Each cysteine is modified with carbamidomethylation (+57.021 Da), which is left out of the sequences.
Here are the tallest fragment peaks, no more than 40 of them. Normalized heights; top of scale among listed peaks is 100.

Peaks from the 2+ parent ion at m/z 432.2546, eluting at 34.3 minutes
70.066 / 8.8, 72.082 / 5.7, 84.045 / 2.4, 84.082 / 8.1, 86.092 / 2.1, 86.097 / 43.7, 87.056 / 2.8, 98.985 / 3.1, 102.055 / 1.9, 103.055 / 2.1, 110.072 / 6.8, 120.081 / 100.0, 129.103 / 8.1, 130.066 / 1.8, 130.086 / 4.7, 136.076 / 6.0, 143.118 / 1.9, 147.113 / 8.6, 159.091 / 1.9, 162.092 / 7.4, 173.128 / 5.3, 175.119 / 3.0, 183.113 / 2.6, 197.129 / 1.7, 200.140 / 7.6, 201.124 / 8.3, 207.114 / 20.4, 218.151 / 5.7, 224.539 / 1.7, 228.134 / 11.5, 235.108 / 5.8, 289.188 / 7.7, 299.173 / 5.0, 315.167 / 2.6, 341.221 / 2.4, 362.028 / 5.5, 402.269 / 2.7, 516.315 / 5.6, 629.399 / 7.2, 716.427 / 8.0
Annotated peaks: 147.113 [y(1) +K], 218.151 [y(2) +A], 289.188 [y(3) +A], 402.269 [y(4) +L], 516.315 [y(5) +N], 629.399 [y(6) +L], 716.427 [y(7) +S], 235.108 [b(2) +FS], 129.103 [y(1)-H2O], 130.086 [y(1)-NH3], 200.140 [y(2)-H2O], 201.124 [y(2)-NH3], 207.114 [a(2)], 228.134 [int. LN], 299.173 [int. NLA], 315.167 [int. SLN], 341.221 [int. LNL], 84.082 [imm(K-NH3)], 86.097 [imm(L/I)], 87.056 [imm(N)], 120.081 [imm(F)]
Matches: {"FSLNLAAK": "confident"}
PTMs: none
Error: +3.9 ppm
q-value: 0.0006
Protein match: Aminopeptidase (SMACR_00380, A0A8S8ZP02)
Stretches of unproven order: none

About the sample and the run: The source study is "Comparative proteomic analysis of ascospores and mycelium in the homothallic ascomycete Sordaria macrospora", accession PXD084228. The sample was obtained from Sordaria macrospora. Sample conditions: genotype: wild type; medium: SWG medium. Digestion was done with trypsin. MS/MS on Q Exactive HF, fragmentation by HCD.